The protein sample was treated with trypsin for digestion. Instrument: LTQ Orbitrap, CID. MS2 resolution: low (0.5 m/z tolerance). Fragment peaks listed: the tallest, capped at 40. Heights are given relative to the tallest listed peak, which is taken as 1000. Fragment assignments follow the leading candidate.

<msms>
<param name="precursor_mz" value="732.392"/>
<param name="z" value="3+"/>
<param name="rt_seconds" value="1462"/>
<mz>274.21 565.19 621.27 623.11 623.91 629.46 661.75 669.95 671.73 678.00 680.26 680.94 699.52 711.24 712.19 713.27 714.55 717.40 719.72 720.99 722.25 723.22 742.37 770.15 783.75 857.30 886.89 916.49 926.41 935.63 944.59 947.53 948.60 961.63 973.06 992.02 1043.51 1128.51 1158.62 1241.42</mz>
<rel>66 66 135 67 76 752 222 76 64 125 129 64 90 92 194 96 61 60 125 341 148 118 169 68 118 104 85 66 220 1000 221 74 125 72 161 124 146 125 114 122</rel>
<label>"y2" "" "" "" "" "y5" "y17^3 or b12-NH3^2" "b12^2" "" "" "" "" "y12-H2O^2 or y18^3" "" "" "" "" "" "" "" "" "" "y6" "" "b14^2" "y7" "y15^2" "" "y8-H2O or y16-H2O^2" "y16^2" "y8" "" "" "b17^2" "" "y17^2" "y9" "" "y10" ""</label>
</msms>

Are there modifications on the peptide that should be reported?
No reportable modification.

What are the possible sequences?
VLLPKDNEKDVSDIPEEVR
Probability correct: 99%